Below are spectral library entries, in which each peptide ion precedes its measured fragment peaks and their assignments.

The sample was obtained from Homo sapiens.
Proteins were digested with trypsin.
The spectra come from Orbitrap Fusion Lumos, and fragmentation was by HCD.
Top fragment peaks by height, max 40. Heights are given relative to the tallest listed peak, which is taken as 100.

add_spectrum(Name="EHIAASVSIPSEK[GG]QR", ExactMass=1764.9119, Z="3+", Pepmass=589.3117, peaks=[(155.137, 4), (166.052, 5), (175.118, 4, "y_1+"), (178.211, 37), (178.230, 9), (191.439, 4), (221.269, 4), (249.095, 5, "b_2-H2O+"), (267.105, 7, "b_2+"), (380.192, 11, "b_3+"), (389.198, 6, "b_8-H2O++"), (393.791, 5), (429.725, 51, "y_6++"), (451.226, 7, "b_4+"), (522.266, 11, "b_5+"), (547.605, 5), (581.304, 7, "a_6+"), (591.293, 7, "b_6-H2O+"), (609.301, 10, "b_6+"), (674.364, 10, "y_4+"), (690.358, 9, "b_7-H2O+"), (759.374, 5), (761.391, 22, "y_5+"), (777.390, 25, "b_8-H2O+"), (795.400, 11, "b_8+"), (841.410, 6, "y_6-NH3+"), (858.442, 100, "y_6+"), (858.614, 8), (860.436, 7), (890.468, 6, "b_9-H2O+"), (1379.254, 5)])
Certainty: confident